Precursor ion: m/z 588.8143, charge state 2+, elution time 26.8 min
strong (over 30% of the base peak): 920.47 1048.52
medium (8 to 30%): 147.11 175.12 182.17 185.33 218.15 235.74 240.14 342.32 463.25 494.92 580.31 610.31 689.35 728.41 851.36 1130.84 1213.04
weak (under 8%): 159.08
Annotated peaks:
y1: 147.11
y2: 218.15
y5: 463.25
y9: 920.47
y10: 1048.52
b2-NH3: 240.14
precursor-NH3²⁺: 580.31
internal-SA: 159.08
Peptide call: KQSEQLSSAAK
How sure: 99%
PTMs: none
Precursor error: -0.5 ppm
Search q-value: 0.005

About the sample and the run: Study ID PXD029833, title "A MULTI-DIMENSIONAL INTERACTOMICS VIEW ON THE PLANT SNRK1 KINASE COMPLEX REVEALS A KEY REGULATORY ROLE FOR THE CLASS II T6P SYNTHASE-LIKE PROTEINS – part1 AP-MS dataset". The sample was prepared from Arabidopsis thaliana. Cleavage enzyme: trypsin.